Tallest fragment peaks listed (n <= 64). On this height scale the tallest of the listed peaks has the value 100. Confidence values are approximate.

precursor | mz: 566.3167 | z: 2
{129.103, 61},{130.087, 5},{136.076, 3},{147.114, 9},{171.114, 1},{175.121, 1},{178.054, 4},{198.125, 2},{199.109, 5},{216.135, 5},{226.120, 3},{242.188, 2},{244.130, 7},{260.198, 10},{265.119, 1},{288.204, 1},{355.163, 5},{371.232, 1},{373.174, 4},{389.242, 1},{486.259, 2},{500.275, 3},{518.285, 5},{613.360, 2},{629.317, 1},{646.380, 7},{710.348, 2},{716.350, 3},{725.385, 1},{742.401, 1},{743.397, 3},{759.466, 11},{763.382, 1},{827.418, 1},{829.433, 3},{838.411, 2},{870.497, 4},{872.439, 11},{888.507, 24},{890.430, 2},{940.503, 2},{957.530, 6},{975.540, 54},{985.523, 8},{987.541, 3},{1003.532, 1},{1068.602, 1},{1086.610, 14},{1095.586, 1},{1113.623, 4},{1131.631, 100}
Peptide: (cam)-VSELKEELK [80%]
Explained peaks: y1 147.114, y2 260.198, y3 389.242, y4 518.285, y5 646.380, y6 759.466, y7 888.507, y8 975.540, b2 244.130, b3 373.174, b4 486.259, b6 743.397, b7 872.439, b8 985.523, y1-NH3 130.087, y2-H2O 242.188, y3-H2O 371.232, y4-H2O 500.275, y7-H2O 870.497, y8-H2O 957.530, b2-H2O 226.120, b3-H2O 355.163, b6-H2O 725.385, a1 129.103, a2 216.135, precursor 1131.631

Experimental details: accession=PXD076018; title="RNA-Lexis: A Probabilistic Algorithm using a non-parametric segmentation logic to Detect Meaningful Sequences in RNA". The origin of the sample is Homo sapiens. The protein sample was treated with trypsin for digestion. Acquisition instrument: Orbitrap Exploris 480. Multiply charged fragments may be listed at their singly charged m/z, since the data were charge-deconvoluted.